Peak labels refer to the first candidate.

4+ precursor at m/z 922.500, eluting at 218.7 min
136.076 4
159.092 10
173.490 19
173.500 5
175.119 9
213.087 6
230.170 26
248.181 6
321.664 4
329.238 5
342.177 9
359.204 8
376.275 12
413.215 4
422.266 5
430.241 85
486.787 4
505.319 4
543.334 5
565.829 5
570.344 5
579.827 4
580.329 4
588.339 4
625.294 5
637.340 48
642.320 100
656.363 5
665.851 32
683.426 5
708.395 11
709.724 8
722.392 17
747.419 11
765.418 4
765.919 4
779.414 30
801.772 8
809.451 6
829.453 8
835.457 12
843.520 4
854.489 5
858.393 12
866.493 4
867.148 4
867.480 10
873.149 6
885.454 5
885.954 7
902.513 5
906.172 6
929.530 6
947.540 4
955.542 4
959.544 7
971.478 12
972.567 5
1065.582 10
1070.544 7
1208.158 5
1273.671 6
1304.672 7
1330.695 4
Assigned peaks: y1 175.119 | y3 359.204 | y4 430.241 | y6 642.320 | y6^2 321.664 | y8 858.393 | y9 971.478 | y10 1070.544 | y15^2 959.544 | y17^2 1065.582 | b7 972.567 | b7^2 486.787 | b8^2 579.827 | b9 1273.671 | b9^2 637.340 | b10 1330.695 | b10^2 665.851 | b11^2 722.392 | b12^2 779.414 | b14^2 885.454 | b15^3 709.724 | b16^3 747.419 | b17^3 801.772 | b18^3 835.457 | b19^3 873.149 | b20^3 906.172 | y3-17 342.177 | y4-17 413.215 | y6-17 625.294 | b6-17 854.489 | b7-17 955.542 | internal PD 213.087 | internal PDK[+229.1629] 570.344 | internal PDK[+229.1629]L 683.426 | internal PDK[+229.1629]LYT 947.540 | imm(Y) 136.076 | imm(W) 159.092 | whole tag 230.170 | b8^2 iso1 580.329 | b14^2 iso1 885.954
Top hit: [+229.1629]-SRPTSITWDGLNPDK[+229.1629]LYTLVLTDPDAPSR
Confidence in the match: high
Not ruled out: -
Formula: C159[13C]8H266N40[15N]2O51
Calculated monoisotopic mass: 3685.9721 Da
Share of listed intensity explained: 79%
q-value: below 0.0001
Protein match: Phosphatidylethanolamine-binding protein 1 (PEBP1, A0A8D1IYQ4)
Residues the ladder does not order: S1-T7, P13-D14, T22-D23, P24-D25, P27-S28

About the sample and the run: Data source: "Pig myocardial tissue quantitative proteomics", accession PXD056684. Biological source: Sus scrofa domesticus. The study asks how low cumulative doses of doxorubicin affect the myocardium of pigs with pre-existing left ventricular pressure overload from aortic banding. Sixteen pigs were split into control, doxorubicin, banding and banding plus doxorubicin groups, and the heart tissue was analysed by TMT10plex quantitative proteomics, with groups mixed within each multiplex run. Sample details: strain: Large White; material: myocardial tissue. The digesting enzyme was trypsin. These are HCD spectra acquired on Orbitrap Fusion.